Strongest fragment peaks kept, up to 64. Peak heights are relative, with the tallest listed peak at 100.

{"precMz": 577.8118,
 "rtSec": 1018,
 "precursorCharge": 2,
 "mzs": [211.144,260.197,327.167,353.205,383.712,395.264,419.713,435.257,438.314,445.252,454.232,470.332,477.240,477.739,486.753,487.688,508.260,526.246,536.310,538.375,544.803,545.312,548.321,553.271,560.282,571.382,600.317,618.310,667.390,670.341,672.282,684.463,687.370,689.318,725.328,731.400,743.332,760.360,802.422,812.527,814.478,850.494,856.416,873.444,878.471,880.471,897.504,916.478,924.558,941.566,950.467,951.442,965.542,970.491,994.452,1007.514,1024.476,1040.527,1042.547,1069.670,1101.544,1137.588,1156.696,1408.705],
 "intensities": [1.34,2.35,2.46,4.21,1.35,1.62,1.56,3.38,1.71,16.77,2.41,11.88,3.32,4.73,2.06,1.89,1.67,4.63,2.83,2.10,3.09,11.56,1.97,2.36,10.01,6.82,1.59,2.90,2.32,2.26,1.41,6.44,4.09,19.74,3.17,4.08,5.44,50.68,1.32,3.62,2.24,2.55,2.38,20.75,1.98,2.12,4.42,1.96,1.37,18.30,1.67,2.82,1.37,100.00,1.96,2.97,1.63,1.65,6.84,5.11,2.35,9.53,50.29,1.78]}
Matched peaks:
445.252	y4
560.282	y5
689.318	y6
760.360	y7
873.444	y8
970.491	y9
395.264	b4
965.542	b9
743.332	y7-NH3
856.416	y8-NH3
477.240	y9-NH3^2
211.144	PL internal
Best hit: LAPLAEDVRGN
ID confidence: confident, 99%
Explained intensity: 50% | Cleavages seen: 7 of 10 | Measured neutral mass: 1153.609 Da | Peptide ends: one end was not made by the enzyme | Order taken from the database: L1-A2, V8-R9, G10-N11

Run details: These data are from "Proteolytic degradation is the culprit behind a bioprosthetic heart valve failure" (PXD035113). The biological material was derived from Homo sapiens. Digestion enzyme: trypsin. Instrument of acquisition: maXis.